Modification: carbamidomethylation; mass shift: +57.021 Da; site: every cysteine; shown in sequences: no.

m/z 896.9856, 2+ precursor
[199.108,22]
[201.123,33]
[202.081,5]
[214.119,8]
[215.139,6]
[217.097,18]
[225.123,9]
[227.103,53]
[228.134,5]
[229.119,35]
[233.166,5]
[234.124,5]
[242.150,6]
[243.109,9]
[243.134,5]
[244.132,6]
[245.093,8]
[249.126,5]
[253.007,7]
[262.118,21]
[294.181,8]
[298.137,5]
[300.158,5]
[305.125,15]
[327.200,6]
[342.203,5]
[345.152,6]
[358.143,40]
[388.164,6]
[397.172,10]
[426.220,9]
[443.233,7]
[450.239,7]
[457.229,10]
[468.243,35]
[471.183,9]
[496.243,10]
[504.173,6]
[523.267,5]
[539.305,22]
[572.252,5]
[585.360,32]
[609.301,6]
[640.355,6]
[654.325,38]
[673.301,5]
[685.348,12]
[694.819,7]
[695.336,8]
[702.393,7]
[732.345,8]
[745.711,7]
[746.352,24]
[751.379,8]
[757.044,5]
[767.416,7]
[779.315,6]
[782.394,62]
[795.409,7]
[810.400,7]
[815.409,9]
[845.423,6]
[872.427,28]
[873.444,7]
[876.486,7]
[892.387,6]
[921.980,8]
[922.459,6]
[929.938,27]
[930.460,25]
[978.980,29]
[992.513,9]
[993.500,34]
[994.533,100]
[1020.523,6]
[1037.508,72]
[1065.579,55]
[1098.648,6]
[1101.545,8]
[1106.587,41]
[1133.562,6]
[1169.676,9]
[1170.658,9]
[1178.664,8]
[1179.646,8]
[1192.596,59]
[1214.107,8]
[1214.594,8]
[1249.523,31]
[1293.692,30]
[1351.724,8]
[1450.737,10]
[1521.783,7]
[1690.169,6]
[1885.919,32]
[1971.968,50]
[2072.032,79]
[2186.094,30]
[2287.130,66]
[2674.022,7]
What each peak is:
585.360  y5
1098.648  y10
1169.676  y11
225.123  b2
397.172  b4
496.243  b5
695.336  b7
468.243  a5
Sequence: [Gln->pyro-Glu]-QLDGVQATIDALPEIVK
P(correct): 0.90
Next best: none in contention
Chemical formula: C80H133N19O27
Precursor error: -2.9 ppm
Intensity explained: 7%
Species: Nematostella vectensis
Observed mass: 1791.957 Da
Order taken from the database: Q1-L2, D3-G4, T8-L12, P13-K17

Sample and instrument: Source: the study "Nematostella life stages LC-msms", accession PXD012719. Organism(s): Nematostella vectensis. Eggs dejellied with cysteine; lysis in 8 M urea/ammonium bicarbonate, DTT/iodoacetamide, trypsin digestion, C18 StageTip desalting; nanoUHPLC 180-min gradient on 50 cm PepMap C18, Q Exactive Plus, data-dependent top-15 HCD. For digestion, trypsin was used. Peaks come from MaxQuant's processed lists, in which most multiply charged fragments are given as 1+.